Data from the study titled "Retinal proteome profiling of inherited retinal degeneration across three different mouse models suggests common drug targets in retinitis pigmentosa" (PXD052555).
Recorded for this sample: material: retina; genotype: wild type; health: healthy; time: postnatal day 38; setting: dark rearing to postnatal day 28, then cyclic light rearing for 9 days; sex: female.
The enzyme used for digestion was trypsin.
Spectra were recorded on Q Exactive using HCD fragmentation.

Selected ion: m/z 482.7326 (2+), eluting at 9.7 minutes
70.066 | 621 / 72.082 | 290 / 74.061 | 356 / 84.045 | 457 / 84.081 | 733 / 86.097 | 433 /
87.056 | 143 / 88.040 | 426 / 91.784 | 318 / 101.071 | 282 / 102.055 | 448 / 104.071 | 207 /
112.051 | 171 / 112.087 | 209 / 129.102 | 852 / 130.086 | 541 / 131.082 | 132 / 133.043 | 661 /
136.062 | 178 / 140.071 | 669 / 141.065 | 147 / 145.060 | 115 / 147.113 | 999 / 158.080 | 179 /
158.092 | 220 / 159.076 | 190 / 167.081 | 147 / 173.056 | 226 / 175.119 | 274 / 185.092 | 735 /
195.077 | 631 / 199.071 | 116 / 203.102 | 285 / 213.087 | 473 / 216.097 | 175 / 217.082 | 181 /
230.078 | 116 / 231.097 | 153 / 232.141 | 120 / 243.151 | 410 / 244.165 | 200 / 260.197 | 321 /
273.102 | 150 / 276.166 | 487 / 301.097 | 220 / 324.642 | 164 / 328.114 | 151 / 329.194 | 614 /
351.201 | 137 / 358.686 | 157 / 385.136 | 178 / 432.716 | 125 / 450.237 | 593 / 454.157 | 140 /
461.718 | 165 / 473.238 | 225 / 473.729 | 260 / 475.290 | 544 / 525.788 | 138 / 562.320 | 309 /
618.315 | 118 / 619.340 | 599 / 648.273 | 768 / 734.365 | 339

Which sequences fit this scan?
1) ETDGSSQIK (99%)

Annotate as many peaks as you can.
74.061 (Imm-T), 84.045 (Imm-E-H2O), 84.081 (Imm-K-NH3), 86.097 (Imm-L/I), 88.040 (Imm-D), 101.071 (Imm-Q), 102.055 (a1+), 129.102 (y1-H2O+), 130.086 (y1-NH3+), 147.113 (y1+), 203.102 (a2+), 213.087 (b2-H2O+), 231.097 (b2+), 260.197 (y2+), 328.114 (b3-H2O+), 358.686 (y7-H2O++), 385.136 (b4-H2O+), 473.729 (precursor-H2O++), 475.290 (y4+), 562.320 (y5+), 619.340 (y6+), 734.365 (y7+)

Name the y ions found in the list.
y1, y2, y4, y5, y6 and y7.

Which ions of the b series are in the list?
b2.

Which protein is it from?
General transcription factor II-I (Gtf2i, Q9ESZ8), residues 983 to 991.